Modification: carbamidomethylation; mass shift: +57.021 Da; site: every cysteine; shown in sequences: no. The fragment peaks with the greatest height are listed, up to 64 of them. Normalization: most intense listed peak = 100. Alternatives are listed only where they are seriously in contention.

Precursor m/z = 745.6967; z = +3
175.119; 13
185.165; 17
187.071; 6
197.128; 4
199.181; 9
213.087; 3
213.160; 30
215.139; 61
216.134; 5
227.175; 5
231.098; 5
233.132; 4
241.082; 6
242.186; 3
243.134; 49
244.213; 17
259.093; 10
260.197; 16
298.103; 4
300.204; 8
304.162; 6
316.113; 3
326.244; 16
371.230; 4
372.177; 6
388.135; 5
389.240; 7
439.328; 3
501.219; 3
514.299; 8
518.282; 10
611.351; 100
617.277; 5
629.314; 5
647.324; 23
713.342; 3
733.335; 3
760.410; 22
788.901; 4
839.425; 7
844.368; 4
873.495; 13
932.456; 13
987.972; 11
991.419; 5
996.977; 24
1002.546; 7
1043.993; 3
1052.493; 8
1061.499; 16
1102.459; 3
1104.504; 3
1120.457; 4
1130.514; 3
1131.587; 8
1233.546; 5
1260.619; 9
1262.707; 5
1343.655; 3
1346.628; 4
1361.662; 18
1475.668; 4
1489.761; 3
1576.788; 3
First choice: IEEGETSKTEEELIEEELK
Confidence: very strong, 99%
Modifications: none
Molecular formula: C94H155N21O41
Mass error: -0.3 ppm
Explained intensity: 61%
Backbone bonds with an ion: 16 of 18
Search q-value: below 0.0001
Source protein: 90 kDa heat shock protein, putative (EHI_163480, C4M3S9)
Location: 250-268
Species: Entamoeba histolytica
Neutral mass: 2234.068 Da
Peak annotations: a2 (215.139), b2 (243.134), y17^2 (996.977), y5 (647.324), y6 (760.410), y11 (1361.662), y2 (260.197), y18^2 (1061.499), y7 (873.495), y16^2 (932.456), y17-H2O^2 (987.972), internal EE (259.093), y4 (518.282), internal LI-CO (199.181), y10 (1260.619), y18-H2O^2 (1052.493), y9 (1131.587), y3 (389.240), y14^2 (839.425), b3 (372.177), internal EE-H2O (241.082), internal EG (187.071), internal ET (231.098), internal SK (216.134), b11 (1233.546), y5-H2O (629.314), internal EEE (388.135), internal LI (227.175), b11^2 (617.277), y3-H2O (371.230), b13 (1475.668), internal EEG-H2O (298.103), y13^2 (788.901), internal EEG (316.113), y12 (1489.761), b10 (1104.504), internal EEEL (501.219), internal ET-H2O (213.087), y11-H2O (1343.655), y13 (1576.788), y2-H2O (242.186)

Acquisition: This sample is of Entamoeba histolytica HM-1:IMSS origin. Recorded for this sample: strain: HM-1:IMSS; material: trophozoites; genotype: empty vector (pEhEx-HA mock); treatment: DSP crosslinking; medium: BIS medium; extract: anti-HA co-immunoprecipitation eluate. The enzyme used for digestion was trypsin. The mass spectrometer used for acquisition was Orbitrap Fusion Lumos.